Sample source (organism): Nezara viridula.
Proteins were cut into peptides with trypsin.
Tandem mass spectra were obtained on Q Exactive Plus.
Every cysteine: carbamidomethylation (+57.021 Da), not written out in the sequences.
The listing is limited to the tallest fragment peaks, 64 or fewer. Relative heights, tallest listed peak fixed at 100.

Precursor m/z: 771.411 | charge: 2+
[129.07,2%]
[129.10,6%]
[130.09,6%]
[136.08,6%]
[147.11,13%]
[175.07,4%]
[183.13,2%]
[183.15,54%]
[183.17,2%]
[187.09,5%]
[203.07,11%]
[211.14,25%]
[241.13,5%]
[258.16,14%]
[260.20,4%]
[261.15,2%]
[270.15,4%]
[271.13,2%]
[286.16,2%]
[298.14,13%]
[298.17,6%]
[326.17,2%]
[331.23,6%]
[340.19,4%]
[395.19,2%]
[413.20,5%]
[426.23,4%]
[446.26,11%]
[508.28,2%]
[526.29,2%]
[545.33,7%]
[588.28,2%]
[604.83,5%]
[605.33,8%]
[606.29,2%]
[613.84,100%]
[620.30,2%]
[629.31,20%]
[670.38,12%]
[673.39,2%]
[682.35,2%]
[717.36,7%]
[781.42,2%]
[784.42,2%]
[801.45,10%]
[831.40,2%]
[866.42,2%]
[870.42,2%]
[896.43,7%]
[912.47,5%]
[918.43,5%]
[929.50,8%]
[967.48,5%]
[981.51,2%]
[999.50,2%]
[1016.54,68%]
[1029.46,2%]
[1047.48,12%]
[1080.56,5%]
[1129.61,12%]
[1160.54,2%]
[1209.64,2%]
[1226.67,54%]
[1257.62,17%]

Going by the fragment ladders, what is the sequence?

At charge 2+, a precursor m/z of 771.411 gives a neutral mass of 1540.807 Da.

The y ladder begins at 19.018 (water plus a proton) and is read from the C-terminus:
y1 147.11: +128.09 = K
y2 260.20: +113.09 = L/I
y3 331.23: +71.03 = A
y4 446.26: +115.03 = D
y5 545.33: +99.07 = V
y6 673.39: +128.06 = Q
y7 801.45: +128.06 = Q
y8 929.50: +128.05 = Q
y9 1016.54: +87.04 = S
y10 1129.61: +113.07 = L/I
y11 1226.67: +97.06 = P
MH+ - last y ion: 315.14 = a gap, left open

b ladder from the N-terminus, baseline proton = 1.007:
b2 203.07: +202.06 = perhaps A + M, or D + S (order unknown)
b4 413.20: +210.13 = perhaps L/I + P (order unknown)
b5 526.29: +113.09 = L/I

From b 203.07, y 1226.67 and the neutral mass: 113.08 = L/I

So far the sequence reads [gap 202.06]LPLSQQQVDALK, with masses in place of the unread parts. Any L could be I.

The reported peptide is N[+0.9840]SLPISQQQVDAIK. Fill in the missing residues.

202.06 = N[+0.9840]S (calculated 202.059)
Its calculated mass is 1540.810 Da, and the precursor gives 1540.807.

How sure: 99%
Explained peaks: [(129.10, "y1-H2O"), (130.09, "y1-NH3"), (147.11, "y1"), (175.07, "a2"), (183.15, "internal LP-CO"), (203.07, "b2"), (211.14, "internal LP"), (260.20, "y2"), (298.14, "b3-H2O"), (298.17, "internal SLP"), (331.23, "y3"), (395.19, "b4-H2O"), (413.20, "b4"), (426.23, "internal PISQ"), (446.26, "y4"), (508.28, "b5-H2O"), (526.29, "b5"), (545.33, "y5"), (604.83, "y11-H2O++"), (605.33, "y11-NH3++"), (613.84, "y11++"), (670.38, "y12++"), (673.39, "y6"), (682.35, "internal PISQQQ"), (784.42, "y7-NH3"), (801.45, "y7"), (912.47, "y8-NH3"), (929.50, "y8"), (1016.54, "y9"), (1129.61, "y10"), (1209.64, "y11-NH3"), (1226.67, "y11")]